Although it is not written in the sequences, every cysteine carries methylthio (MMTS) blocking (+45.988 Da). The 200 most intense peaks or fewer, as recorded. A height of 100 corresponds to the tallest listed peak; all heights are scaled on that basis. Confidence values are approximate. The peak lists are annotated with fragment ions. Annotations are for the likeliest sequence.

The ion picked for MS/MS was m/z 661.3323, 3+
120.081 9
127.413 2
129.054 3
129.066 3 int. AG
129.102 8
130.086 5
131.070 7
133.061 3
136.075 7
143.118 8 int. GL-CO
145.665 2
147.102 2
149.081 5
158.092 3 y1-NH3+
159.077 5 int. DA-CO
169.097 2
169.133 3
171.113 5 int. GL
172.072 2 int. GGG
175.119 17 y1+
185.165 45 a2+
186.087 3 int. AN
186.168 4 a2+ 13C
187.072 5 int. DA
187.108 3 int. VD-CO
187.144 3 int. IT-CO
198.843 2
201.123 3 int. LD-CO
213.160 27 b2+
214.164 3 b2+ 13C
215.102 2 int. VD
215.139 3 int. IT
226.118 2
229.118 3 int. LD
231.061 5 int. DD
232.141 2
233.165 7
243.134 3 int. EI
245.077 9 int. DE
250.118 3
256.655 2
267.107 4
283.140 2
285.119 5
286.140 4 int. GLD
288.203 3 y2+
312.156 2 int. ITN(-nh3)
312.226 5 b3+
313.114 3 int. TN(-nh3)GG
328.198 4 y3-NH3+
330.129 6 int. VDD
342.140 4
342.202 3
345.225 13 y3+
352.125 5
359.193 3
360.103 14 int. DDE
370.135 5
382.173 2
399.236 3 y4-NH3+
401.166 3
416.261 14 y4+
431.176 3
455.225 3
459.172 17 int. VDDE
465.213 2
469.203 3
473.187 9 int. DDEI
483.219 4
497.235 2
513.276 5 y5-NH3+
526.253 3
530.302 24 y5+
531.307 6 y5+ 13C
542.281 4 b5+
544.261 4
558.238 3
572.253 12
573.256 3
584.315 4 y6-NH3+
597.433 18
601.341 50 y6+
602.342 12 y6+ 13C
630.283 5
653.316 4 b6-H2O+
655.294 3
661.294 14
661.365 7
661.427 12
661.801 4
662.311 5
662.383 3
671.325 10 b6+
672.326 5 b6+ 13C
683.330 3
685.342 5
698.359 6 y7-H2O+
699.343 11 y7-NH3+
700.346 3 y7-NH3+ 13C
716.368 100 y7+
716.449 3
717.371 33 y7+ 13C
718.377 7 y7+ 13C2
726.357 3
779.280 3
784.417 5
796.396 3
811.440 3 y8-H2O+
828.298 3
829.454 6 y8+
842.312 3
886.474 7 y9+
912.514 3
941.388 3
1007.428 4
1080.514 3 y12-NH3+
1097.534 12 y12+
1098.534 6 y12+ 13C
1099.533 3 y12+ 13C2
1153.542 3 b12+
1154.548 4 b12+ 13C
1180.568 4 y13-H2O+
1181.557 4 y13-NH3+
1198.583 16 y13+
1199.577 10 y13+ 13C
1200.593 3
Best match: VIVDDEITN(-nh3)GGGLDANAGLR
Confidence: 70%

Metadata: The sample was obtained from Marchantia polymorpha. The protease used was trypsin. The spectra come from Orbitrap Exploris 480, and fragmentation was by HCD.